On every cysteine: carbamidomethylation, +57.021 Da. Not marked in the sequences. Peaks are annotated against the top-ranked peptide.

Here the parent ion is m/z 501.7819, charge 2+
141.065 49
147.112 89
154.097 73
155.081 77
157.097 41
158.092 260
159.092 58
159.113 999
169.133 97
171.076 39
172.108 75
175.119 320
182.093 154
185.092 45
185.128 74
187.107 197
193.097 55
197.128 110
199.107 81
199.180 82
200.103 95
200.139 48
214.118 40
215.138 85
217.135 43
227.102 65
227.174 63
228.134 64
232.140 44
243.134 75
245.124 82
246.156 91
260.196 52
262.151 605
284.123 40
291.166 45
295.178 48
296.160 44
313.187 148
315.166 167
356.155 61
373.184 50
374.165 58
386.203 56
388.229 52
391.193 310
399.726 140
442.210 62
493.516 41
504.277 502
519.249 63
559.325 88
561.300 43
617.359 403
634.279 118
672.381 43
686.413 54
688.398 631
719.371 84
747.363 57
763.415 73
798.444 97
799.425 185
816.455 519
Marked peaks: y1 +R = 175.119, y2 +S = 262.151, y3 +E = 391.193, y4 +I = 504.277, y5 +L = 617.359, y6 +A = 688.398, y7 +Q = 816.455, b2 +SV = 187.107, b3 +Q = 315.166, b4 +A = 386.203, y1-NH3 = 158.092, y2-NH3 = 245.124, y3-H2O = 373.184, y3-NH3 = 374.165, y7-H2O = 798.444, y7-NH3 = 799.425, y7-H2O++ = 399.726, a2 = 159.113, QA-CO internal = 172.108, AL internal = 185.128, LI-CO internal = 199.180, QA internal = 200.103, VQ-CO internal = 200.139, IE-CO internal = 215.138, LI internal = 227.174, VQ internal = 228.134, IE internal = 243.134, QAL internal = 313.187
Peptide matches:
1. SVQALIESR 99%
Organism: Madurella mycetomatis

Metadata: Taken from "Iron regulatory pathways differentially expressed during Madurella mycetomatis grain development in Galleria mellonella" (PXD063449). The sample was sourced from Madurella mycetomatis. Recorded for this sample: strain: MM55; material: mycelia; treatment: iron limitation; time: 7 days; medium: iron-deplete yeast nitrogen base with glucose and glutamine, pH 6.5; extract: SDS lysate, FASP tryptic digest. The protease used was trypsin. Instrument used: Q Exactive. Fragmentation used: HCD.